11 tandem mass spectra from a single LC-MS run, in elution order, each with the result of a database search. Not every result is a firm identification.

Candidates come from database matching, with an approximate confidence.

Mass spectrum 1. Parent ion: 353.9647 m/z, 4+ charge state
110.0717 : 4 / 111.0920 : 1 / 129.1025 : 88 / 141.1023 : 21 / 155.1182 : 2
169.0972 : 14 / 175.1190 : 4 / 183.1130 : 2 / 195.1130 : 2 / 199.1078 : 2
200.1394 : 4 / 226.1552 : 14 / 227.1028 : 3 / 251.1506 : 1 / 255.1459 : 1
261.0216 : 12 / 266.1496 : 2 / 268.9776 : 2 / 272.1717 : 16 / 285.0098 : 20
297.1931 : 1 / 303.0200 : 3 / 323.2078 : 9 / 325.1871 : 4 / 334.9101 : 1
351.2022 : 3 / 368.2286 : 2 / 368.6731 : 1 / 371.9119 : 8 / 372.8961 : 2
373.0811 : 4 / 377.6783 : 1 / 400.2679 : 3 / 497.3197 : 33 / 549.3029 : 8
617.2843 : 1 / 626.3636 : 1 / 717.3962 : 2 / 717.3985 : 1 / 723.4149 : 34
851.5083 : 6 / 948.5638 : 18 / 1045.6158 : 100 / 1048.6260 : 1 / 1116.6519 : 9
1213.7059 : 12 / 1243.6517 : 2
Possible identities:
1. AKPAPPKPEPKPR, probability 98%
Modifications: none
Calculated mass: 1411.8300 Da
Mass error: -0.2 ppm
Cleavages seen: 11 of 12
Taxon: Homo sapiens
Residues whose order the peaks leave open: A1-K2
Fragment ions:
int. PA-CO 141.1023
int. PA 169.0972
y1+ 175.1190
b2-NH3+ 183.1130
int. PP 195.1130
int. PE-CO 199.1078
b2+ 200.1394
int. KP 226.1552
int. PE 227.1028
y2-NH3+ 255.1459
int. PAP 266.1496
y2+ 272.1717
b3+ 297.1931
int. PPK 323.2078
b4-NH3+ 351.2022
b4+ 368.2286
y3+ 400.2679
y4+ 497.3197
int. PPKPE 549.3029
y5+ 626.3636
y6+ 723.4149
y7+ 851.5083
y8+ 948.5638
y9+ 1045.6158
y10+ 1116.6519
y11+ 1213.7059

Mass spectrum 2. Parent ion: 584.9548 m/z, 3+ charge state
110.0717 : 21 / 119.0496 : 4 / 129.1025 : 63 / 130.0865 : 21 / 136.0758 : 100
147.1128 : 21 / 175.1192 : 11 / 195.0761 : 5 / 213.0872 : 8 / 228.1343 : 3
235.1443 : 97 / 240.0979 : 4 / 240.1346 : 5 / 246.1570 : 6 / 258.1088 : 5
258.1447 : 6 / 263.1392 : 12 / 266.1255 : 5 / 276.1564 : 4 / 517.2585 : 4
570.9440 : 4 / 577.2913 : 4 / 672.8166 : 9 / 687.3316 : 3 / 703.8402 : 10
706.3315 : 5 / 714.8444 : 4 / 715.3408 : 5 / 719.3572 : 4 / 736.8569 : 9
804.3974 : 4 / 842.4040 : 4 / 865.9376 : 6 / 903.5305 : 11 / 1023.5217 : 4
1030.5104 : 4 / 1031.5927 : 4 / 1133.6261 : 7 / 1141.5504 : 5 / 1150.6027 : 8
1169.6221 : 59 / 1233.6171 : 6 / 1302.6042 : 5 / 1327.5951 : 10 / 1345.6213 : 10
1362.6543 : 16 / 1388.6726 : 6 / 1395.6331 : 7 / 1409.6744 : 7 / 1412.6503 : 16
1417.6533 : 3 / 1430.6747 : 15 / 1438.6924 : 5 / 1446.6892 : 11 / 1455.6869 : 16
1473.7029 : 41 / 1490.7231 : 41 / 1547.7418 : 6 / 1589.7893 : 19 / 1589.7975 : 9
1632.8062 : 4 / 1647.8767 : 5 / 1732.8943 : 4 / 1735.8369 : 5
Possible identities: none found

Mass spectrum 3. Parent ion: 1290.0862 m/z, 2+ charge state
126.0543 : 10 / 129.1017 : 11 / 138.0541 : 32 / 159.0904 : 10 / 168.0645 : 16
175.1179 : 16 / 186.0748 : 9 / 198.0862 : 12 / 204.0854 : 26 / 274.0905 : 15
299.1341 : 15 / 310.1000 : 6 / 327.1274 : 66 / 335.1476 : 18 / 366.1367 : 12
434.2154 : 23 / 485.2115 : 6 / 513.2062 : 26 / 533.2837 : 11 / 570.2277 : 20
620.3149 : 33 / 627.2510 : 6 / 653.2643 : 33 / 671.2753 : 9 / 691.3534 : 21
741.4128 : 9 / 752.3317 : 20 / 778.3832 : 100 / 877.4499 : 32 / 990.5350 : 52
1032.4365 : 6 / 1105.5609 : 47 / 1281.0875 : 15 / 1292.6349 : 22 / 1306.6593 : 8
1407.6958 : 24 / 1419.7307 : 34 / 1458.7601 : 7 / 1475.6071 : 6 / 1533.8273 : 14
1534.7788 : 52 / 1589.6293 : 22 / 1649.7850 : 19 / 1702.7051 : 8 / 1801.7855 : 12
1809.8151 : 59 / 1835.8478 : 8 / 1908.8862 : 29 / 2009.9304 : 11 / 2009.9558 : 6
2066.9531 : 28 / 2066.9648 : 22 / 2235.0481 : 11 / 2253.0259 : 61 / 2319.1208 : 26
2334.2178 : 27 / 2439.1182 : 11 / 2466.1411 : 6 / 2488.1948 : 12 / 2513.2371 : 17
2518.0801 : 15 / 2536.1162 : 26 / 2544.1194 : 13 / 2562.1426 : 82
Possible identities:
1. (+26.02)-NGEWGTVC(+57.02)DDKWDLVSASVVC(+57.02)R, probability 90%
Modifications: an acetaldehyde adduct on the N-terminus, carbamidomethylation on C8 and carbamidomethylation on C21
Calculated mass: 2578.1581 Da
Mass error: -0.1 ppm
Cleavages seen: 18 of 21
Taxon: Homo sapiens
Residues whose order the peaks leave open: N1-G2, K11-W12
Fragment ions:
immonium W 159.0904
y1+ 175.1179
b2+ 198.0862
a3+ 299.1341
b3-NH3+ 310.1000
b3+ 327.1274
y2+ 335.1476
y3+ 434.2154
a4+ 485.2115
b4+ 513.2062
y4+ 533.2837
b5+ 570.2277
y5+ 620.3149
b6-H2O+ 653.2643
b6+ 671.2753
y6+ 691.3534
b7-H2O+ 752.3317
y7+ 778.3832
y8+ 877.4499
y9+ 990.5350
y10+ 1105.5609
y12+ 1419.7307
b13+ 1589.6293
y14+ 1649.7850
b14+ 1702.7051
b15+ 1801.7855
y15+ 1809.8151
y16+ 1908.8862
y17+ 2009.9304
y18+ 2066.9648
y19+ 2253.0259

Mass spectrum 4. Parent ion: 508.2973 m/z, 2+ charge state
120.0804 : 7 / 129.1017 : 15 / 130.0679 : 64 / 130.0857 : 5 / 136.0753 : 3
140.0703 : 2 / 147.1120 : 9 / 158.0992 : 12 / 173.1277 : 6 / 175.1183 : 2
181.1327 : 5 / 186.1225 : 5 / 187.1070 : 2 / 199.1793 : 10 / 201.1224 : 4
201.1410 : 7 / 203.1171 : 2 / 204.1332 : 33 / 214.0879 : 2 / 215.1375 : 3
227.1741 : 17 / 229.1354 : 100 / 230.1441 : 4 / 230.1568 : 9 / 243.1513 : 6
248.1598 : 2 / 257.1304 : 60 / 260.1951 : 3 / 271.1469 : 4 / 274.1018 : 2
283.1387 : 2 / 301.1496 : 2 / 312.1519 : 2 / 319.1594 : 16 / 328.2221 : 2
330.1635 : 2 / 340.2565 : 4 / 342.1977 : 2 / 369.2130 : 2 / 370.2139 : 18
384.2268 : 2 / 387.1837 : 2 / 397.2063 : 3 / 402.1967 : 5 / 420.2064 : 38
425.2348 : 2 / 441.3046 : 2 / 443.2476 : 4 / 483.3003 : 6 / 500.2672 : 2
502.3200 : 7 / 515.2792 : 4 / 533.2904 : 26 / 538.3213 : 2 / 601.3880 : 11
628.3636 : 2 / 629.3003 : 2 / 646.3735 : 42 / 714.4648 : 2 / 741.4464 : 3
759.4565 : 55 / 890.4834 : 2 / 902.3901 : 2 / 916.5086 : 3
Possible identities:
1. (+26.02)-VMILITDGK, probability 80%
Fragment ions:
y1-H2O+ 129.1017
y1-NH3+ 130.0857
y1+ 147.1120
y2-H2O+ 186.1225
y2-NH3+ 187.1070
int. IL-CO 199.1793
y2+ 204.1332
int. IT 215.1375
int. IL 227.1741
a2+ 229.1354
b2+ 257.1304
int. TDG 274.1018
y3-H2O+ 301.1496
int. ITD-H2O 312.1519
y3+ 319.1594
int. LIT 328.2221
int. ITD 330.1635
int. ILI 340.2565
b3+ 370.2139
int. ITDG 387.1837
y4-H2O+ 402.1967
y4+ 420.2064
int. ILIT 441.3046
int. LITD 443.2476
b4+ 483.3003
y5-H2O+ 515.2792
y5+ 533.2904
y6-H2O+ 628.3636
y6+ 646.3735
y7-H2O+ 741.4464
y7+ 759.4565

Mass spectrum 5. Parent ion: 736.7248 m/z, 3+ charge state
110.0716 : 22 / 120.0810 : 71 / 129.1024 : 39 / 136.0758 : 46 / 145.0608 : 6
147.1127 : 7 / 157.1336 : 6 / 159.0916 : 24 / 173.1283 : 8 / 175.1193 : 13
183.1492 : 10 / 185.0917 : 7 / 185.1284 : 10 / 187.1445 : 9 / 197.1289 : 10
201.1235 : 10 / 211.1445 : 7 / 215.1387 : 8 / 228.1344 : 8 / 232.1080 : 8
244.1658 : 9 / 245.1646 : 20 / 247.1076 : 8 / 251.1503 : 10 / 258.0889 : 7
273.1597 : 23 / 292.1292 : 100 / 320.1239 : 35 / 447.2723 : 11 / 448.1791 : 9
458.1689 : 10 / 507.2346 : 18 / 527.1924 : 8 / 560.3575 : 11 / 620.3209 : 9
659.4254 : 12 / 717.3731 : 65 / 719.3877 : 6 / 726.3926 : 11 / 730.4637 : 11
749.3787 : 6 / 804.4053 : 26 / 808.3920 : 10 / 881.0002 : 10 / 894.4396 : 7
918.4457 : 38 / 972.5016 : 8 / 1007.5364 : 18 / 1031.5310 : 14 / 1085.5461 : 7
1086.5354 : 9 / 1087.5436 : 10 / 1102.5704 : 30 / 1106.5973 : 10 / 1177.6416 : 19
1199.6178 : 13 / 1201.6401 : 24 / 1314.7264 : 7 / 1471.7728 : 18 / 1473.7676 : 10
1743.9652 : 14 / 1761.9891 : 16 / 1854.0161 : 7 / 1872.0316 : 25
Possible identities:
1. (+57.02)-DFQPVLHLVALNSPLSGGMR, probability 60%
2. D(+57.02)FQPVLHLVALNSPLSGGMR, probability 5%
Fragment ions, assuming the first:
immonium H 110.0716
immonium F 120.0810
a1+ 145.0608
int. AL-CO 157.1336
int. LS-CO 173.1283
y1+ 175.1193
int. PL-CO 183.1492
int. SP 185.0917
int. AL 185.1284
int. PV 197.1289
int. LS 201.1235
int. PL 211.1445
int. LN 228.1344
int. LH 251.1503
a2+ 292.1292
b2+ 320.1239
int. PVLH 447.2723
b3+ 448.1791
y5+ 507.2346
int. PVLHL 560.3575
y6+ 620.3209
int. PVLHLV 659.4254
y7+ 717.3731
y14++ 726.3926
y8+ 804.4053
y17++ 881.0002
b7+ 894.4396
y9+ 918.4457
b8+ 1007.5364
y10+ 1031.5310
y11-NH3+ 1085.5461
y11+ 1102.5704
b9+ 1106.5973
b10+ 1177.6416
y12+ 1201.6401
y13+ 1314.7264
b13-H2O+ 1473.7676
y17-NH3+ 1743.9652
y18-NH3+ 1872.0316

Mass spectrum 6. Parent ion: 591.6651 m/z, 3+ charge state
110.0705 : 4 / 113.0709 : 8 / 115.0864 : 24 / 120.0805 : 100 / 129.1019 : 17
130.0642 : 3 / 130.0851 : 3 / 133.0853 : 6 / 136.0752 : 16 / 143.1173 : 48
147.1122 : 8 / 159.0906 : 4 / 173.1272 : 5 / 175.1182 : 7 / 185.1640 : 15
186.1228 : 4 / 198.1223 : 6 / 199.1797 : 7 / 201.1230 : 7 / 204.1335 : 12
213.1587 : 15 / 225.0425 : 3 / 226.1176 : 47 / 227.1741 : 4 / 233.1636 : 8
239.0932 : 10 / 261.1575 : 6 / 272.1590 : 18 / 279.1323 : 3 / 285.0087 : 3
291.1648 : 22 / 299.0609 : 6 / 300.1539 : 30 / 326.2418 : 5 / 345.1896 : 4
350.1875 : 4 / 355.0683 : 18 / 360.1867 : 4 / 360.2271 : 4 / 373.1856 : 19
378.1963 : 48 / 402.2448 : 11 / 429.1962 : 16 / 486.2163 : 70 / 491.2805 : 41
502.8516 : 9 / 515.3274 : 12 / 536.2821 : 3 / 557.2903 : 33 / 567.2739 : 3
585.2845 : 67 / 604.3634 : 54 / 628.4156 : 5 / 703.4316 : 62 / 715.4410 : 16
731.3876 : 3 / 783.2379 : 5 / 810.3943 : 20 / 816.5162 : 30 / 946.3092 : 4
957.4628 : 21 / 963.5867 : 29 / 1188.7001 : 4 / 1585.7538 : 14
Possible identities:
1. (+57.02)-IEEGVPQFLVLISSGK, probability 75%
Fragment ions:
immonium F 120.0805
y1-H2O+ 129.1019
y1-NH3+ 130.0851
a1+ 143.1173
y1+ 147.1122
int. IS-CO 173.1272
int. LV-CO 185.1640
y2-H2O+ 186.1228
int. PQ-CO 198.1223
int. LI-CO 199.1797
int. IS 201.1230
y2+ 204.1335
int. LV 213.1587
int. PQ 226.1176
int. LI 227.1741
int. FL-CO 233.1636
int. FL 261.1575
a2+ 272.1590
y3+ 291.1648
b2+ 300.1539
int. LVL 326.2418
y4-H2O+ 360.1867
int. FLV 360.2271
int. PQF 373.1856
y4+ 378.1963
b3+ 429.1962
b4+ 486.2163
y5+ 491.2805
a5+ 557.2903
b5-H2O+ 567.2739
b5+ 585.2845
y6+ 604.3634
y7+ 703.4316
b7+ 810.3943
y8+ 816.5162
b8+ 957.4628
y9+ 963.5867
y11+ 1188.7001

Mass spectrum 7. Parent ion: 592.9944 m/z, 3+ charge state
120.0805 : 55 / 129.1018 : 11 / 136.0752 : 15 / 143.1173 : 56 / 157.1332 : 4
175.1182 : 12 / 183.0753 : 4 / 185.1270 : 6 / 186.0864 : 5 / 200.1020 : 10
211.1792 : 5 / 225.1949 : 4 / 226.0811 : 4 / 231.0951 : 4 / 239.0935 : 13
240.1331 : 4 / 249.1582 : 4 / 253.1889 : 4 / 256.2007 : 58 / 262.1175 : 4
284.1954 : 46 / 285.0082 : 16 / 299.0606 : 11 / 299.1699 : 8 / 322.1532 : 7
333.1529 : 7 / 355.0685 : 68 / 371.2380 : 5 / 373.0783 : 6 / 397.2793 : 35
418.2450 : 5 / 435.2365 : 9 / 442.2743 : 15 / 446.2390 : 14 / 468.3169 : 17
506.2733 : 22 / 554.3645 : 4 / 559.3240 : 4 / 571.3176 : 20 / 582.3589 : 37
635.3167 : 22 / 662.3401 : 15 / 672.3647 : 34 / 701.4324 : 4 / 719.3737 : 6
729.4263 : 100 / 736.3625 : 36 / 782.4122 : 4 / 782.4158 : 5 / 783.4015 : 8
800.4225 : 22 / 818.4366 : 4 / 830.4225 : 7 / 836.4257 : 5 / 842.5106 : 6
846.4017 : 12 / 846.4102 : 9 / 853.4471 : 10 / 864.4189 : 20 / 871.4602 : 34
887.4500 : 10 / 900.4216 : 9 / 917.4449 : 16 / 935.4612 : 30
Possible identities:
1. (+57.02)-ILLANFLAQTEALM(+15.99)R, probability 75%
Fragment ions:
immonium F 120.0805
a1+ 143.1173
int. LA-CO 157.1332
y1+ 175.1182
int. LA 185.1270
int. AN 186.0864
int. AQ 200.1020
int. TE 231.0951
a2+ 256.2007
int. NF 262.1175
b2+ 284.1954
int. LAN 299.1699
y2+ 322.1532
int. ANF 333.1529
y3-CH4SO+ 371.2380
b3+ 397.2793
y3+ 435.2365
y4-CH4SO+ 442.2743
int. LANF 446.2390
b4+ 468.3169
y4+ 506.2733
a5+ 554.3645
y5-CH4SO+ 571.3176
b5+ 582.3589
y5+ 635.3167
y6-CH4SO+ 672.3647
a6+ 701.4324
b6+ 729.4263
y6+ 736.3625
y7-CH4SO+ 800.4225
b7+ 842.5106
y7-H2O+ 846.4102
y7+ 864.4189
y8-CH4SO+ 871.4602
y8-H2O+ 917.4449
y8+ 935.4612

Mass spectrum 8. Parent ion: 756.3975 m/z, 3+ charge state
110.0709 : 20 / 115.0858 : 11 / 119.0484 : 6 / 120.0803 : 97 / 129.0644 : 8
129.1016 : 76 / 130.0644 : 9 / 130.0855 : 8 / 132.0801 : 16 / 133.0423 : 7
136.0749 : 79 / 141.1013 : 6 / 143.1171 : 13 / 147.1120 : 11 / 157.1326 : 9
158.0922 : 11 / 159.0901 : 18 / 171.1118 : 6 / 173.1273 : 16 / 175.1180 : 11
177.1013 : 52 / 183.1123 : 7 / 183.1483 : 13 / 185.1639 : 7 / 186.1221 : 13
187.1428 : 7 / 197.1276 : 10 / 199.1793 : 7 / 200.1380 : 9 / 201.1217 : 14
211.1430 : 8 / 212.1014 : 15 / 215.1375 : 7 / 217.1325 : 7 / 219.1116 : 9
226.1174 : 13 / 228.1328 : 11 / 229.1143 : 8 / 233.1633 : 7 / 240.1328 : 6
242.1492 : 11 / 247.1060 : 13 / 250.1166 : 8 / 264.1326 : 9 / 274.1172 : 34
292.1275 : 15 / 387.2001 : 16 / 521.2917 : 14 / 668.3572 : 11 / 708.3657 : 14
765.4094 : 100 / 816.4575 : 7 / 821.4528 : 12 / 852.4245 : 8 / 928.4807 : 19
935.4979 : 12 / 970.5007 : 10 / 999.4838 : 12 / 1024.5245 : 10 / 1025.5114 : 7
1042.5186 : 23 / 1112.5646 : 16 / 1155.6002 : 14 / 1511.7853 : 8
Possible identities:
1. (+57.02)-FSIFGKDFLLNYPFSTSVK, probability 70%
Fragment ions:
immonium F 120.0803
y1-H2O+ 129.1016
y1-NH3+ 130.0855
immonium Y 136.0749
y1+ 147.1120
int. SI-CO 173.1273
a1+ 177.1013
int. SI-H2O 183.1123
int. GK 186.1221
int. LN-CO 200.1380
int. SI 201.1217
int. LN 228.1328
a2+ 264.1326
b2-H2O+ 274.1172
b2+ 292.1275
b3-H2O+ 387.2001
y5+ 521.2917
y6+ 668.3572
y12++ 708.3657
y7+ 765.4094
b7+ 852.4245
y8+ 928.4807
b8+ 999.4838
y9+ 1042.5186
b9+ 1112.5646
y10+ 1155.6002

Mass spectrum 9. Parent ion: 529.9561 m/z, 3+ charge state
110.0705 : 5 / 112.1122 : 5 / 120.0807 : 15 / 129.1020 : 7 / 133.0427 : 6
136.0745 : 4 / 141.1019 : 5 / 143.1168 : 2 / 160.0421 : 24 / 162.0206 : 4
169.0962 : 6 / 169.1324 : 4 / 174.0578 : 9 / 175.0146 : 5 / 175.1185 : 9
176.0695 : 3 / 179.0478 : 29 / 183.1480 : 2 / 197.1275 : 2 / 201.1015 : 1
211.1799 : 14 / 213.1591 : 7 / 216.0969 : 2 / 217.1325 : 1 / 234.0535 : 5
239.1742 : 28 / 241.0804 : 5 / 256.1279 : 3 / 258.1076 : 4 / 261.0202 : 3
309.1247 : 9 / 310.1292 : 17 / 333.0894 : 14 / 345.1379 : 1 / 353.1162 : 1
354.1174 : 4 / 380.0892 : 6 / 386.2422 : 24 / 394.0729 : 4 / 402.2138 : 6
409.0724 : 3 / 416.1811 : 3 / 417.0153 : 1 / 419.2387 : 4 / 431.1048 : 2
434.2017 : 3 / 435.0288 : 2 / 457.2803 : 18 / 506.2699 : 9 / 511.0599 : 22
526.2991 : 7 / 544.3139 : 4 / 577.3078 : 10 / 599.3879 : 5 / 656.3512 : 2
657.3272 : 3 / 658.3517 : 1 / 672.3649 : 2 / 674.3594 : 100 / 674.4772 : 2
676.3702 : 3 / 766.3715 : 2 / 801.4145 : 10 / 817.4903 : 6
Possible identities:
1. (+26.02)-VLFASQEIPASPFR, probability 90%
Modifications: an acetaldehyde adduct on the N-terminus
Calculated mass: 1586.8457 Da
Mass error: +0.5 ppm
Cleavages seen: 11 of 13
Taxon: Homo sapiens
Residues whose order the peaks leave open: V1-L2, P12-F13
Fragment ions:
immonium F 120.0807
int. PA-CO 141.1019
int. PA 169.0962
y1+ 175.1185
a2+ 211.1799
int. SQ 216.0969
b2+ 239.1742
int. PAS 256.1279
int. QE 258.1076
int. SQE 345.1379
b3+ 386.2422
y3-NH3+ 402.2138
y3+ 419.2387
int. FASQ 434.2017
b4+ 457.2803
y4+ 506.2699
b5-H2O+ 526.2991
b5+ 544.3139
y5+ 577.3078
y6-H2O+ 656.3512
y6-NH3+ 657.3272
b6+ 672.3649
y6+ 674.3594
b7+ 801.4145

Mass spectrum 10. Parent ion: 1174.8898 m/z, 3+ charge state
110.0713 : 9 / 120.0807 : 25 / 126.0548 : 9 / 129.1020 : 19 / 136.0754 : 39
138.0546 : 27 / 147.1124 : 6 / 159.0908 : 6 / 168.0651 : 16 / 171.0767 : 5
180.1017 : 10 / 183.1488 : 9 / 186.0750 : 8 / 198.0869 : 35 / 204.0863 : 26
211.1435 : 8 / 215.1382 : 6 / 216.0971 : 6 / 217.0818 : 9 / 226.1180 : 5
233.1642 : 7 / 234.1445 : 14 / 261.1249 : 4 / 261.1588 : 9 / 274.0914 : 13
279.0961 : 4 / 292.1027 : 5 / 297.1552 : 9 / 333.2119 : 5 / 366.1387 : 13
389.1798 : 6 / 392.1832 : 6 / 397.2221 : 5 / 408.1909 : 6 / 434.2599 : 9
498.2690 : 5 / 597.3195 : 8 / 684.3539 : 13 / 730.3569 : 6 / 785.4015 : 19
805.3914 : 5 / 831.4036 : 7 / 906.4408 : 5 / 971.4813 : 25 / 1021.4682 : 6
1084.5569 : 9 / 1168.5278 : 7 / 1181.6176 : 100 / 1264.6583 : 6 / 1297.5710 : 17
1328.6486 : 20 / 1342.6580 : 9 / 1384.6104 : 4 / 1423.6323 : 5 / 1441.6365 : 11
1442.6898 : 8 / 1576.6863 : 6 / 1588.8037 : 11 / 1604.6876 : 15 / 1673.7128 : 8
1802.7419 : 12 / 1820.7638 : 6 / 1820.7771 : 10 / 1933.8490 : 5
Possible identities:
1. YDILYHTDFESGYSEIFLM(+15.99)PLWTSYTVSK picked at isotope +1, probability 99%
Modifications: oxidation on M19
Calculated mass: 3520.6425 Da
Cleavages seen: 23 of 28
Taxon: Homo sapiens
Residues whose order the peaks leave open: Y1-D2, L4-H6, S14-E15, F17-L18
Fragment ions:
immonium H 110.0713
immonium F 120.0807
y1-H2O+ 129.1020
immonium Y 136.0754
y1+ 147.1124
immonium W 159.0908
int. PL-CO 183.1488
int. PL 211.1435
int. TD 217.0818
int. IF-CO 233.1642
y2+ 234.1445
int. LM(+15.99) 261.1249
int. IF 261.1588
b2+ 279.0961
y3+ 333.2119
b3+ 392.1832
int. PLW 397.2221
int. FLM(+15.99) 408.1909
y4+ 434.2599
int. PLWT 498.2690
y5+ 597.3195
y6+ 684.3539
y7+ 785.4015
b6+ 805.3914
b7+ 906.4408
y8+ 971.4813
b8+ 1021.4682
y9+ 1084.5569
b9+ 1168.5278
y10+ 1181.6176
y11-CH4SO+ 1264.6583
b10+ 1297.5710
y11+ 1328.6486
b11+ 1384.6104
b12+ 1441.6365
a13+ 1576.6863
y13+ 1588.8037
b13+ 1604.6876
b14-H2O+ 1673.7128
b15-H2O+ 1802.7419
b15+ 1820.7638
b16+ 1933.8490

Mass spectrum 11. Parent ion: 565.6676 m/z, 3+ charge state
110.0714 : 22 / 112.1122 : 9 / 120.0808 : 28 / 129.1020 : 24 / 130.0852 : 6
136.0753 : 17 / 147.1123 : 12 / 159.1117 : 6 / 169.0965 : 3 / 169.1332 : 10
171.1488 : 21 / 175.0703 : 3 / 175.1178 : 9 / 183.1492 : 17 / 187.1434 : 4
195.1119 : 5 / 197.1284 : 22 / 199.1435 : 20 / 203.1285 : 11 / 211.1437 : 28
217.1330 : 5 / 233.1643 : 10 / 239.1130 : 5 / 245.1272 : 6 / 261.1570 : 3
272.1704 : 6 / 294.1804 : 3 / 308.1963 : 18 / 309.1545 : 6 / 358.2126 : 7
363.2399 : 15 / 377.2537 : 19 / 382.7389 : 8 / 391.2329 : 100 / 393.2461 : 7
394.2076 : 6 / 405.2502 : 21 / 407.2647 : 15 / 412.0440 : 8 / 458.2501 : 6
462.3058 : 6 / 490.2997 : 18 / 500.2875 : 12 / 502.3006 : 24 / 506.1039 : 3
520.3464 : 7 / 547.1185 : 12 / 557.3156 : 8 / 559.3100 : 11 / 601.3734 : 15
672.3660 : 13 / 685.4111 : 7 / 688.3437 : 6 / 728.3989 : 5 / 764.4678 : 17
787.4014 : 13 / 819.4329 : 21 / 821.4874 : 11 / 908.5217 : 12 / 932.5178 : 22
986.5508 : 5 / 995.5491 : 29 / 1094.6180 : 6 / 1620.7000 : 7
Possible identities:
1. (+26.02)-IAPPPVVSSGPFLFIK, probability 90%
Modifications: an acetaldehyde adduct on the N-terminus
Calculated mass: 1693.9807 Da
Mass error: +0.2 ppm
Cleavages seen: 12 of 15
Taxon: Homo sapiens
Residues whose order the peaks leave open: I1-A2, P11-F12, F14-I15
Fragment ions:
a1+ 112.1122
immonium F 120.0808
y1-H2O+ 129.1020
y1-NH3+ 130.0852
y1+ 147.1123
a2+ 183.1492
b2+ 211.1437
int. PPV 294.1804
b3+ 308.1963
int. PFL 358.2126
a4+ 377.2537
y6++ 382.7389
int. PPPV 391.2329
int. PPVV 393.2461
b4+ 405.2502
y3+ 407.2647
int. PPPVV 490.2997
b5+ 502.3006
y4+ 520.3464
b6+ 601.3734
y6+ 764.4678
y7+ 821.4874
y8+ 908.5217
y9+ 995.5491
y10+ 1094.6180

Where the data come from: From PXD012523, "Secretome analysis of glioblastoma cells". Source species: Homo sapiens. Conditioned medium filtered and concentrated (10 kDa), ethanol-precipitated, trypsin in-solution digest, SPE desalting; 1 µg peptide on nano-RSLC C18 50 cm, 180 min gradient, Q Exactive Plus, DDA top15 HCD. Conditions of this sample: strain: LN308 glioblastoma cell line; material: conditioned medium (secretome); medium: serum-free DMEM; extract: ethanol-precipitated proteins, tryptic digest. The proteins had been digested by trypsin.